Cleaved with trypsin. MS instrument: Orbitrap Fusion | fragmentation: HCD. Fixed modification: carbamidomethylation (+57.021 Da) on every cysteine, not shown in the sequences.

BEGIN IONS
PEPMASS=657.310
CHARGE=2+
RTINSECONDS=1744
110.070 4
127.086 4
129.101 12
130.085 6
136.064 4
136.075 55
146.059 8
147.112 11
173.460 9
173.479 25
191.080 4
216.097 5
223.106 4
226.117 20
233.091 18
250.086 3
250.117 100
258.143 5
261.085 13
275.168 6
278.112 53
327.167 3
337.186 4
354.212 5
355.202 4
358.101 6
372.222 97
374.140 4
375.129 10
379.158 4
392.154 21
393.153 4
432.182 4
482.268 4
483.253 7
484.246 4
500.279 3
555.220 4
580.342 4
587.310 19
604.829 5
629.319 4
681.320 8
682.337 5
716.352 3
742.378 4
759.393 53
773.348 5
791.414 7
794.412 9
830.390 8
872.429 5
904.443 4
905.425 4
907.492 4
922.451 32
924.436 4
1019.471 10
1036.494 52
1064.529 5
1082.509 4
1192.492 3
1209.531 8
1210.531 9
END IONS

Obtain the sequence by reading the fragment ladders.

Since the precursor at m/z 657.310 has charge 2+, its neutral mass is 1312.605 Da.

The y ions, taken from the C-terminus, build up from water plus a proton (19.018):
y1 147.112: +128.094 = K
y2 275.168: +128.056 = Q
y3 372.222: +97.054 = P
y4 500.279: +128.057 = Q
y5 587.310: +87.031 = S
y7 759.393: +172.083 = a mass that would fit A + T
y8 922.451: +163.058 = Y
y9 1036.494: +114.043 = N
Interval from the last y ion to the full peptide (MH+): 277.12 = a mass that would fit N + Y

b series, N-terminal residue first, counted from a proton (1.007):
b2 278.112: +277.105 = a mass that would fit N + Y
b3 392.154: +114.042 = N
b4 555.220: +163.066 = Y

That gives (277.105 Da)NY(172.083 Da)SQPQK; these steps do not settle the rest.

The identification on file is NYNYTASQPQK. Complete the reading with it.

NY accounts for the 277.105 gap (calc. 277.106).
TA accounts for the 172.083 gap (calc. 172.085).
Whole peptide: calculated 1312.605 Da, measured 1312.605.

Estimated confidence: 99%
Assignments: y1-H2O+ at 129.101, y1-NH3+ at 130.085, Y immonium at 136.075, y1+ at 147.112, int. SQ at 216.097, int. QP at 226.117, a2+ at 250.117, y2-NH3+ at 258.143, b2-NH3+ at 261.085, y2+ at 275.168, b2+ at 278.112, y3-H2O+ at 354.212, y3+ at 372.222, b3-H2O+ at 374.140, b3-NH3+ at 375.129, int. NYT at 379.158, b3+ at 392.154, y4-H2O+ at 482.268, y4-NH3+ at 483.253, y4+ at 500.279, b4+ at 555.220, y5+ at 587.310, y7+ at 759.393, y8-H2O+ at 904.443, y8-NH3+ at 905.425, y8+ at 922.451, y9-NH3+ at 1019.471, y9+ at 1036.494